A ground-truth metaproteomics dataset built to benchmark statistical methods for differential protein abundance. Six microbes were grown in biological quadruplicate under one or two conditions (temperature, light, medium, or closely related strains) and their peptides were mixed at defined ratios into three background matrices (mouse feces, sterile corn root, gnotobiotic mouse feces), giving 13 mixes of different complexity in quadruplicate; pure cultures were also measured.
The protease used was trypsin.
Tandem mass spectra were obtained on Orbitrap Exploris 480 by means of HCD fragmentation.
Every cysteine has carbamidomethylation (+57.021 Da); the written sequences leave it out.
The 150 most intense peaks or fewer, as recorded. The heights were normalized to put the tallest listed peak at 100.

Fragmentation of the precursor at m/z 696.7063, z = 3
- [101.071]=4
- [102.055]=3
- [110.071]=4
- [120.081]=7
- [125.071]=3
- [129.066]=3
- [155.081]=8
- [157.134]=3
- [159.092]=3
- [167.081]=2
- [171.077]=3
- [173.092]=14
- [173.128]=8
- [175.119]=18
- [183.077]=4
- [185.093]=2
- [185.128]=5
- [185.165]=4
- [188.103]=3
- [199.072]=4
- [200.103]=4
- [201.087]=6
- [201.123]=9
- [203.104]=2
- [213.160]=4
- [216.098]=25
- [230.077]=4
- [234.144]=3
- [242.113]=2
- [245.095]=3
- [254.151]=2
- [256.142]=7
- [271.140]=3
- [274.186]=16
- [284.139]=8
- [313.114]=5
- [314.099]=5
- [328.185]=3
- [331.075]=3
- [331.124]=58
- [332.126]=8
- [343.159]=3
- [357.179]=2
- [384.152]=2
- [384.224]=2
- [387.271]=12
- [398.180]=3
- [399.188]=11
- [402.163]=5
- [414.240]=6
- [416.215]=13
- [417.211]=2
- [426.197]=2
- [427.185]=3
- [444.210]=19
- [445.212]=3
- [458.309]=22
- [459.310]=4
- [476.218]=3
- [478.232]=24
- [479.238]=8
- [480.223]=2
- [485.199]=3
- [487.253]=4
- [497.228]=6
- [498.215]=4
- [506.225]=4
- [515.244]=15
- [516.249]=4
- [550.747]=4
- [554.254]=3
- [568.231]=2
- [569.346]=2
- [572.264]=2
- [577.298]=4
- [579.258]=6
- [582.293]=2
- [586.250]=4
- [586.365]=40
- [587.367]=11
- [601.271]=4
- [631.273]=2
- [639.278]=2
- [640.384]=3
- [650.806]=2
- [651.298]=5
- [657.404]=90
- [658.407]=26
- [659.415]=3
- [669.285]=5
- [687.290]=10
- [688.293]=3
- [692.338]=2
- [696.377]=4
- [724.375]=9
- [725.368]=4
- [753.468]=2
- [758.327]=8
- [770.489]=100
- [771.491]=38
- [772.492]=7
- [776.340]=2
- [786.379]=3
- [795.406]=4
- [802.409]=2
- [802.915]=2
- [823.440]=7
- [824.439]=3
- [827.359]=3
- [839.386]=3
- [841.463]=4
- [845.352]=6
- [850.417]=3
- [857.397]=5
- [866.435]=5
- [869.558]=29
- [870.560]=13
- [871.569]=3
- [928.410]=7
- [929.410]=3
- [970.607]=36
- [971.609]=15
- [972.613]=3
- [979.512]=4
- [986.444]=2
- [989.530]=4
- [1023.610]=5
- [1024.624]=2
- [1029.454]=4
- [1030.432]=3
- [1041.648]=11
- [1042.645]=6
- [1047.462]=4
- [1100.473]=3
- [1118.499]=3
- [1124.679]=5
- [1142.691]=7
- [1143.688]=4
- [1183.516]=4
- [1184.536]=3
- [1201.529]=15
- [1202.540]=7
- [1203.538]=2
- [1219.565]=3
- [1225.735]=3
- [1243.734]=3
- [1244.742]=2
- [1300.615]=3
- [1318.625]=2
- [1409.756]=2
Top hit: TNDIAGDGTTTATVLAQAIVR
Confidence: likely
Lower-ranked matches: TNDLAGDGTTTATVLAQAIVR (long shot)
Mass alone cannot separate the I and L versions.
Fragment ions (first sequence): 101.071 immonium Q, 129.066 int(AG), 155.081 int(TA-H2O), 157.134 int(IA-CO), 173.092 int(TA), 173.128 int(TV-CO), 175.119 y1, 185.093 int(TT-H2O), 185.128 int(IA), 185.165 int(VL-CO), 188.103 a2, 199.072 b2-NH3, 200.103 int(AQ), 201.123 int(TV), 203.104 int(TT), 213.160 int(VL), 216.098 b2, 230.077 int(ND), 271.140 int(AQA), 274.186 y2, 313.114 b3-H2O, 314.099 b3-NH3, 331.124 b3, 332.126 b3 iso1, 343.159 int(NDI), 357.179 int(DIAG), 384.224 int(LAQA), 387.271 y3, 416.215 a4, 426.197 b4-H2O, 427.185 b4-NH3, 444.210 b4, 445.212 b4 iso1, 458.309 y4, 459.310 y4 iso1, 487.253 a5, 497.228 b5-H2O, 498.215 b5-NH3, 515.244 b5, 516.249 b5 iso1, 554.254 b6-H2O, 569.346 y5-NH3, 572.264 b6, 586.365 y5, 587.367 y5 iso1, 640.384 y6-NH3, 657.404 y6, 658.407 y6 iso1, 659.415 y6 iso2, 669.285 b7-H2O, 687.290 b7, 688.293 b7 iso1, 753.468 y7-NH3, 770.489 y7, 771.491 y7 iso1, 772.492 y7 iso2, 827.359 b9-H2O, 845.352 b9, 869.558 y8, 870.560 y8 iso1, 871.569 y8 iso2, 928.410 b10-H2O, 929.410 b10-H2O iso1, 970.607 y9, 971.609 y9 iso1, 972.613 y9 iso2, 1029.454 b11-H2O, 1030.432 b11-NH3, 1041.648 y10, 1042.645 y10 iso1, 1047.462 b11, 1100.473 b12-H2O, 1118.499 b12, 1124.679 y11-H2O, 1142.691 y11, 1143.688 y11 iso1, 1201.529 b13-H2O, 1202.540 b13-H2O iso1, 1203.538 b13-H2O iso2, 1225.735 y12-H2O, 1243.734 y12, 1244.742 y12 iso1, 1300.615 b14-H2O, 1318.625 b14